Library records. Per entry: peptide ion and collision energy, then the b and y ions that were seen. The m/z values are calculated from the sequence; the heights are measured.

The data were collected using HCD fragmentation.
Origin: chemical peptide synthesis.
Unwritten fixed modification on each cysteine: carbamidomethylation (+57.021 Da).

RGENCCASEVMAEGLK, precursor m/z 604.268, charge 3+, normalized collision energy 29
BEGIN PEAKS
> 147.113; 37.0 <y1>
> 260.197; 10.0 <y2>
> 309.127; 25.0 <b5++>
> 317.218; 16.0 <y3>
> 343.172; 7.0 <b3>
> 389.142; 9.0 <b6++>
> 424.661; 10.0 <b7++>
> 446.261; 15.0 <y4>
> 457.215; 25.0 <b4>
> 468.177; 12.0 <b8++>
> 482.244; 5.0 <y9++>
> 517.298; 42.0 <y5>
> 532.698; 5.0 <b9++>
> 617.246; 23.0 <b5>
> 648.339; 100.0 <y6>
> 747.407; 68.0 <y7>
> 777.277; 31.0 <b6>
> 848.314; 45.0 <b7>
> 876.450; 38.0 <y8>
> 935.346; 12.0 <b8>
> 963.482; 78.0 <y9>
> 1034.519; 22.0 <y10>
> 1064.388; 36.0 <b9>
> 1163.457; 9.0 <b10>
END PEAKS

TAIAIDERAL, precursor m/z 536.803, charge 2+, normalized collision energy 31
BEGIN PEAKS
> 132.102; 10.0 <y1>
> 173.092; 52.0 <b2>
> 203.139; 2.0 <y2>
> 286.176; 32.0 <b3>
> 357.213; 19.0 <b4>
> 358.701; 3.0 <y6++>
> 359.240; 5.0 <y3>
> 450.761; 7.0 <y8++>
> 488.283; 36.0 <y4>
> 603.310; 45.0 <y5>
> 716.394; 55.0 <y6>
> 787.431; 100.0 <y7>
> 870.468; 1.0 <b8>
> 900.515; 31.0 <y8>
> 941.505; 2.0 <b9>
> 971.552; 3.0 <y9>
END PEAKS

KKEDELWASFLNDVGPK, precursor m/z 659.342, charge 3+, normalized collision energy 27
BEGIN PEAKS
> 129.102; 6.0 <b2++>
> 147.113; 2.0 <y1>
> 244.166; 6.0 <y2>
> 257.197; 2.0 <b2>
> 301.187; 23.0 <y3>
> 371.708; 6.0 <y7++>
> 372.200; 5.0 <b6++>
> 386.240; 1.0 <b3>
> 400.255; 20.0 <y4>
> 445.243; 18.0 <y8++>
> 465.240; 29.0 <b7++>
> 488.759; 10.0 <y9++>
> 500.759; 38.0 <b8++>
> 501.267; 23.0 <b4>
> 515.282; 15.0 <y5>
> 524.277; 4.0 <y10++>
> 544.275; 24.0 <b9++>
> 617.317; 6.0 <y11++>
> 617.809; 20.0 <b10++>
> 629.325; 72.0 <y6>
> 674.351; 11.0 <b11++>
> 731.372; 2.0 <b12++>
> 742.409; 98.0 <y7>
> 743.393; 60.0 <b6>
> 788.886; 8.0 <b13++>
> 838.420; 3.0 <b14++>
> 889.478; 52.0 <y8>
> 915.457; 2.0 <b16++>
> 924.462; 4.0 <y16++>
> 929.473; 23.0 <b7>
> 976.510; 100.0 <y9>
> 1000.510; 23.0 <b8>
> 1047.547; 47.0 <y10>
> 1087.542; 12.0 <b9>
> 1233.626; 4.0 <y11>
> 1234.610; 8.0 <b10>
END PEAKS

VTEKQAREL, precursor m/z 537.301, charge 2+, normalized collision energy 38
BEGIN PEAKS
> 132.102; 1.0 <y1>
> 201.123; 16.0 <b2>
> 372.722; 23.0 <y6++>
> 407.233; 1.0 <b7++>
> 417.246; 9.0 <y3>
> 437.243; 5.0 <y7++>
> 458.261; 1.0 <b4>
> 471.754; 4.0 <b8++>
> 487.767; 33.0 <y8++>
> 488.283; 57.0 <y4>
> 586.320; 3.0 <b5>
> 616.341; 100.0 <y5>
> 744.436; 80.0 <y6>
> 873.479; 72.0 <y7>
> 974.527; 39.0 <y8>
END PEAKS

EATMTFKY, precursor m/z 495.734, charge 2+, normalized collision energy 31
BEGIN PEAKS
> 182.081; 39.0 <y1>
> 201.087; 20.0 <b2>
> 302.135; 8.0 <b3>
> 310.176; 74.0 <y2>
> 345.170; 7.0 <y5++>
> 395.694; 6.0 <y6++>
> 457.245; 37.0 <y3>
> 558.292; 100.0 <y4>
> 689.333; 32.0 <y5>
> 790.380; 37.0 <y6>
> 861.417; 5.0 <y7>
END PEAKS

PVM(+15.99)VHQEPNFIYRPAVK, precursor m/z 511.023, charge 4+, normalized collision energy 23
BEGIN PEAKS
> 147.113; 33.3 <y1>
> 197.128; 14.3 <b2>
> 290.649; 19.0 <b5++>
> 344.164; 4.8 <b3>
> 354.679; 19.0 <b6++>
> 402.233; 14.3 <y10+++>
> 419.200; 52.4 <b7++>
> 487.933; 19.0 <y12+++>
> 524.748; 28.6 <b9++>
> 533.619; 4.8 <y13+++>
> 566.642; 9.5 <y14+++>
> 580.291; 19.0 <b5>
> 598.282; 23.8 <b10++>
> 599.303; 38.1 <b15+++>
> 602.846; 81.0 <y10++>
> 615.654; 100.0 <y15+++>
> 632.326; 61.9 <b16+++>
> 648.677; 90.5 <y16+++>
> 667.367; 14.3 <y11++>
> 731.396; 23.8 <y12++>
> 733.436; 19.0 <y6>
> 898.451; 19.0 <b15++>
END PEAKS

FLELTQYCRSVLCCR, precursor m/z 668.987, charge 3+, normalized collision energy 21
BEGIN PEAKS
> 261.160; 21.8 <b2>
> 390.202; 10.3 <b3>
> 495.180; 1.3 <y3>
> 503.286; 3.8 <b4>
> 555.752; 2.6 <y8++>
> 604.334; 2.6 <b5>
> 608.264; 6.4 <y4>
> 637.284; 6.4 <y9++>
> 699.348; 2.6 <b11++>
> 701.313; 12.8 <y10++>
> 751.837; 32.1 <y11++>
> 808.379; 26.9 <y12++>
> 872.900; 100.0 <y13++>
> 929.442; 9.0 <y14++>
END PEAKS

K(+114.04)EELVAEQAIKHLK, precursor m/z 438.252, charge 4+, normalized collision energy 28
BEGIN PEAKS
> 147.113; 5.0 <y1>
> 251.119; 2.0 <b3++>
> 260.197; 4.0 <y2>
> 346.542; 2.0 <y9+++>
> 355.240; 1.0 <y6++>
> 372.188; 11.0 <b2>
> 379.564; 5.0 <y10+++>
> 397.256; 5.0 <y3>
> 419.269; 7.0 <y7++>
> 483.790; 14.0 <y8++>
> 501.230; 31.0 <b3>
> 519.309; 100.0 <y9++>
> 525.351; 4.0 <y4>
> 568.843; 61.0 <y10++>
> 614.314; 36.0 <b4>
> 625.385; 17.0 <y11++>
> 638.435; 5.0 <y5>
> 689.906; 3.0 <y12++>
> 709.472; 7.0 <y6>
> 713.383; 3.0 <b5>
> 837.531; 5.0 <y7>
> 966.573; 3.0 <y8>
> 1037.610; 3.0 <y9>
END PEAKS